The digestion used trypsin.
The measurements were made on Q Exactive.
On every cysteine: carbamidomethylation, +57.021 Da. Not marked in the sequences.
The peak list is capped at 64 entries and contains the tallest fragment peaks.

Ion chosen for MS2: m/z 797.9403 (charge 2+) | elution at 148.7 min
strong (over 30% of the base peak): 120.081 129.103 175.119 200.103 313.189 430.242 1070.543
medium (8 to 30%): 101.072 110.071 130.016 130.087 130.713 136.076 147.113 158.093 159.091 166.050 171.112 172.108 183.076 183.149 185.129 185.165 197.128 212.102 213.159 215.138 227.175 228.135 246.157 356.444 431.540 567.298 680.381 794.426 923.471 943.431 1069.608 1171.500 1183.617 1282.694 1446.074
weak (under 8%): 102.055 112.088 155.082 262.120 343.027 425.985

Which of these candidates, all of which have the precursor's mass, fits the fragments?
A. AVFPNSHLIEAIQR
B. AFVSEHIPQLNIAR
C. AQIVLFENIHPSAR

Option: C; peptide: AQIVLFENIHPSAR. Count of matched b and y ions: 2 for A, 2 for B and 12 for C.

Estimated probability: 99%
Fragment assignments: imm Q 101.072, imm E 102.055, imm H 110.071, imm R-NH3 112.088, imm F 120.081, y1-NH3 158.093, a2 172.108, y1 175.119, b2-NH3 183.076, int IV-CO 185.165, b2 200.103, int IV 213.159, int NI 228.135, y2 246.157, b3 313.189, y4 430.242, y5 567.298, y6 680.381, y7 794.426, y8 923.471, y9 1070.543, y10 1183.617, y11 1282.694